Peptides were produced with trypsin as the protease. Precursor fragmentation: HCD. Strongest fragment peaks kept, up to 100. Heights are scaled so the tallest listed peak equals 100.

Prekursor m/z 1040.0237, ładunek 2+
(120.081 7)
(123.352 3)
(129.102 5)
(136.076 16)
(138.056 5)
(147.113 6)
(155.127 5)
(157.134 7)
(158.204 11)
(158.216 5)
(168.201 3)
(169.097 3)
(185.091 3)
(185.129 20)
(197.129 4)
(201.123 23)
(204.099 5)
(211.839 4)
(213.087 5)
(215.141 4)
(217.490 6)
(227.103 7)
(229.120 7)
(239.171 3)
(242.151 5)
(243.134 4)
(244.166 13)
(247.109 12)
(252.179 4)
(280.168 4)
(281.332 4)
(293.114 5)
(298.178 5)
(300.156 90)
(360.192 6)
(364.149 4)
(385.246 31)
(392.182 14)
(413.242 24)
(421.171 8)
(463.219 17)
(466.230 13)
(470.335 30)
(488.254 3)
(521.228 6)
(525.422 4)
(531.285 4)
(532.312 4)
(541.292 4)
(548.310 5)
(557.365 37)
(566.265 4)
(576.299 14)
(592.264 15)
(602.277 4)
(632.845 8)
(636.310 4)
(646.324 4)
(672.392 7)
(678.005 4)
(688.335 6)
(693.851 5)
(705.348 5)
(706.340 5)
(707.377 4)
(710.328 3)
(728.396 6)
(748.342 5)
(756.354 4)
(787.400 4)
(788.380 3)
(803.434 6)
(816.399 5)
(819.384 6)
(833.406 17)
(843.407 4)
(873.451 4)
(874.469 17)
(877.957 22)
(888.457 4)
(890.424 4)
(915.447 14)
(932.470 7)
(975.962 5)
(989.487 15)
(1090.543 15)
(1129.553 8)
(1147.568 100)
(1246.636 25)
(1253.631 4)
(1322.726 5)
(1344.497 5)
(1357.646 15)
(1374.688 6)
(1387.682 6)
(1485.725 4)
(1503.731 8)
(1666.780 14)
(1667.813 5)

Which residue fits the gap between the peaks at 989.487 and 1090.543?
Delta = 101.056; match: threonine (T) (residue mass 101.048).

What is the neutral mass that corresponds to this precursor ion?
Subtract 1.00728 from the m/z and multiply the result by 2: 2078.033 Da.

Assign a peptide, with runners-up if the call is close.
AIDIYEQVGTN(+0.98)AMDSPLLK
Probability correct: 99%
Other candidates: n/a

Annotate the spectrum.
129.102 (y1-H2O); 136.076 (immonium Y); 147.113 (y1); 157.134 (a2); 185.091 (SP internal); 185.129 (b2); 201.123 (ID-CO internal); 229.120 (ID internal); 293.114 (YE internal); 298.178 (SPL internal); 300.156 (b3); 385.246 (a4); 392.182 (DIY internal); 413.242 (b4); 421.171 (YEQ internal); 470.335 (y4); 521.228 (DIYE internal); 548.310 (a5); 557.365 (y5); 576.299 (b5); 672.392 (y6); 705.348 (b6); 803.434 (y7); 833.406 (b7); 874.469 (y8); 915.447 (b8-NH3); 932.470 (b8); 989.487 (b9); 1090.543 (b10); 1129.553 (y11-H2O); 1147.568 (y11); 1246.636 (y12); 1374.688 (y13); 1485.725 (y14-H2O); 1503.731 (y14)

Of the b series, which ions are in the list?
b2, b3, b4, b5, b6, b7, b8, b9 and b10.

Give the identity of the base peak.
m/z 1147.568, ion y11, the last 11 residues (GTNAMDSPLLK), charge 1+.